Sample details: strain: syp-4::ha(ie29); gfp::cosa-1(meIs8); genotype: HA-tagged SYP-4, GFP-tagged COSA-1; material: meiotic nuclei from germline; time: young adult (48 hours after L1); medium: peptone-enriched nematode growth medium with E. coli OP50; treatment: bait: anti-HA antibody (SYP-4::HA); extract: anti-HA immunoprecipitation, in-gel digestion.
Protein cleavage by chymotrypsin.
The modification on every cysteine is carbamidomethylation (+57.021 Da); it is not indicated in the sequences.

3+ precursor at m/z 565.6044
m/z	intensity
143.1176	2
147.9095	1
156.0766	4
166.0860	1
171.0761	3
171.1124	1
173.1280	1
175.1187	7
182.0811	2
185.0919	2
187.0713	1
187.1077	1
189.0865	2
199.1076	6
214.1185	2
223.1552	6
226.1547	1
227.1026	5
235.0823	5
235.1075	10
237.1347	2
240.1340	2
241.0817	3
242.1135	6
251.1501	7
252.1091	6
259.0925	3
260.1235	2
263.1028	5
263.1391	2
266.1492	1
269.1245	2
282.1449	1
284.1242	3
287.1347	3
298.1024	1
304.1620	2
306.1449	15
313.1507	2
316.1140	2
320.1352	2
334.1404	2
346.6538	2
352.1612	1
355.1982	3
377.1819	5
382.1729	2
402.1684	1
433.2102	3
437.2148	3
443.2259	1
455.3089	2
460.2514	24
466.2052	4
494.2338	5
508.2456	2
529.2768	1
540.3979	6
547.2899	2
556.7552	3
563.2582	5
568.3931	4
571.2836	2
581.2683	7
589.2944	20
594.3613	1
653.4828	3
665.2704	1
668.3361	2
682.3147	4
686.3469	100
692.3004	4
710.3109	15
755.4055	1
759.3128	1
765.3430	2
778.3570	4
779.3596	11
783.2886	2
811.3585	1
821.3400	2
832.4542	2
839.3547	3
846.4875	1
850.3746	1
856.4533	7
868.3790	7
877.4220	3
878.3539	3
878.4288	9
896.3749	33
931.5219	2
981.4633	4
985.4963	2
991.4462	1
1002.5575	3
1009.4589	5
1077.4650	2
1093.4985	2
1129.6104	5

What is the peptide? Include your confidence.
1. HIGEGSEEGLPEGVER [very high]

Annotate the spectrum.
{"y6": 686.35, "b9": 896.37, "y4": 460.25, "y5": 589.29, "b7": 710.31, "b2": 251.15, "y1": 175.12, "y8": 856.45, "a9": 868.38, "b6": 581.27, "a2": 223.16, "internal PE-CO": 199.11, "b10": 1009.46, "b6-H2O": 563.26, "b5": 494.23, "internal PE": 227.10, "b7-H2O": 692.30, "a10": 981.46, "a7": 682.31, "internal PEG": 284.12, "internal EE-H2O": 241.08, "b4": 437.21, "b8": 839.35, "internal EE": 259.09, "y2-NH3": 287.13, "y5-H2O": 571.28, "y6-H2O": 668.34, "b7-H2O 2+": 346.65, "y2": 304.16, "y9": 985.50, "internal EEG": 316.11, "internal IG-CO": 143.12, "b8-H2O": 821.34, "internal GE": 187.07, "y4-NH3": 443.23, "internal IG": 171.11, "b10-H2O": 991.45, "a8": 811.36, "internal EEG-H2O": 298.10}

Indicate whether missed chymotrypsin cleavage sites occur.
Missed cleavages: none.

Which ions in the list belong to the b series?
b2, b4, b5, b6, b7, b8, b9 and b10.

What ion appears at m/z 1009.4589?
Ion b10 is the peak at m/z 1009.4589: the first 10 residues (HIGEGSEEGL), charge 1+.

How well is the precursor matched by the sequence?
Compared with the calculated m/z (565.6042), the error amounts to +0.4 ppm.